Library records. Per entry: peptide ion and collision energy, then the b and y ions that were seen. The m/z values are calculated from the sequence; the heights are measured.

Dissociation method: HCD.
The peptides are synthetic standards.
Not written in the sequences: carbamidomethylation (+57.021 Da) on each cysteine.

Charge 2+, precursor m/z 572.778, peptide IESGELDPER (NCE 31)
175.119; 7 y1
243.134; 36 b2
330.166; 2 b3
387.187; 2 b4
401.214; 74 y3
516.241; 13 y4
629.325; 19 y5
758.368; 6 y6
815.389; 16 y7
902.421; 100 y8
1031.464; 22 y9

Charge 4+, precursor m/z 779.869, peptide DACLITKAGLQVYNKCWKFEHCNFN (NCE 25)
133.061; 36 y1
187.071; 21 b2
280.129; 14 y2
347.102; 86 b3
460.186; 36 b4
554.203; 7 y4
573.270; 14 b5
586.311; 14 b11^2
691.262; 7 y5
774.398; 14 b14^2
815.053; 14 y19^3
848.735; 64 y20^3
855.091; 14 b21^3
886.430; 100 y21^3
908.435; 7 b22^3
918.461; 21 b16^2
923.893; 21 y13^2
924.125; 79 y22^3
930.471; 14 b9
946.449; 14 b23^3
973.427; 29 y14^2
977.468; 29 y23^3
995.472; 21 b24^3
1037.457; 7 y15^2

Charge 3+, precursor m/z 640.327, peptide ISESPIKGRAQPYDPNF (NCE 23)
166.086; 22 y1
201.123; 3 b2
280.129; 2 y2
377.182; 10 y3
584.328; 8 b11^2
714.386; 8 b13^2
771.899; 100 b14^2
820.426; 10 b15^2
859.928; 2 y15^2
877.447; 65 b16^2
903.444; 3 y16^2

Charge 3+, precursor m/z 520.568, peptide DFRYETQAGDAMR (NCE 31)
175.119; 33 y1
263.103; 3 b2
306.159; 9 y2
356.158; 5 b5^2
377.197; 40 y3
406.682; 13 b6^2
419.204; 13 b3
470.712; 4 b7^2
492.223; 22 y4
506.230; 6 b8^2
549.245; 100 y5
582.267; 10 b4
620.282; 100 y6
649.301; 5 y11^2
711.310; 48 b5
748.341; 11 y7
812.357; 28 b6
940.416; 20 b7

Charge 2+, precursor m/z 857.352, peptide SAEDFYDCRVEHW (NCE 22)
159.076; 7 b2
205.097; 4 y1
288.119; 3 b3
342.156; 36 y2
403.146; 12 b4
471.199; 9 y3
550.214; 8 b5
582.748; 2 y8^2
622.256; 3 b10^2
656.282; 34 y9^2
713.278; 6 b6
713.796; 18 y10^2
726.368; 15 y5
755.307; 100 b12^2
778.317; 17 y11^2
813.836; 4 y12^2
828.305; 11 b7
886.399; 22 y6
1001.426; 15 y7
1164.489; 13 y8
1243.505; 6 b10
1311.557; 4 y9
1372.547; 21 b11
1426.584; 5 y10

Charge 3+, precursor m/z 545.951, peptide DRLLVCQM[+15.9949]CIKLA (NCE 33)
203.139; 29 y2
249.655; 2 b4^2
272.135; 11 b2
299.190; 4 b5^2
302.678; 1 y5^2
331.234; 39 y3
376.196; 3 y6^2
379.205; 8 b6^2
385.219; 18 b3
443.234; 5 b7^2
444.318; 7 y4
498.303; 91 b4
516.752; 15 b8^2
520.240; 3 y8^2
596.767; 2 b9^2
597.372; 100 b5
604.349; 15 y5
751.384; 10 y6
757.403; 17 b6
773.899; 4 b12^2
879.443; 3 y7
885.461; 11 b7
1032.496; 4 b8
1039.473; 3 y8
1192.527; 3 b9
1305.611; 3 b10

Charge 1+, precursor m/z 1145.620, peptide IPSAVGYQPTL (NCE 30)
211.144; 14 b2
233.150; 36 y2
298.176; 11 b3
330.202; 100 y3
369.213; 54 b4
458.261; 20 y4
468.282; 61 b5
525.303; 28 b6
678.346; 2 y6
688.366; 48 b7
777.414; 6 y7
816.425; 97 b8
848.451; 2 y8
913.478; 2 b9
1014.525; 5 b10
1032.536; 12 y10

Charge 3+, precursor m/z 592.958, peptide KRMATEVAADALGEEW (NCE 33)
205.097; 100 y1
285.203; 1 b2
334.140; 9 y2
359.189; 3 b6^2
408.723; 7 b7^2
444.242; 12 b8^2
479.761; 10 b9^2
487.281; 3 b4
537.274; 62 b10^2
572.793; 53 b11^2
588.329; 2 b5
629.335; 17 b12^2
657.845; 16 b13^2
717.371; 12 b6
722.367; 19 b14^2
786.888; 12 b15^2
816.440; 10 b7
887.477; 8 b8
958.514; 5 b9
1073.541; 11 b10
1144.578; 11 b11
1257.662; 3 b12
1314.683; 2 b13

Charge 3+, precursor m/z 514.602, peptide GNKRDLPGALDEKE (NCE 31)
148.060; 25 y1
172.072; 10 b2
276.155; 22 y2
286.151; 21 b5^2
342.693; 20 b6^2
391.219; 26 b7^2
405.198; 34 y3
419.730; 17 b8^2
429.714; 63 y8^2
455.249; 45 b9^2
486.256; 13 y9^2
511.791; 22 b10^2
520.225; 31 y4
569.304; 100 b11^2
571.295; 29 b5
633.309; 27 y5
633.826; 38 b12^2
684.379; 71 b6
685.867; 7 y12^2
697.873; 5 b13^2
704.346; 14 y6
761.368; 38 y7
838.453; 9 b8
858.420; 26 y8
909.490; 15 b9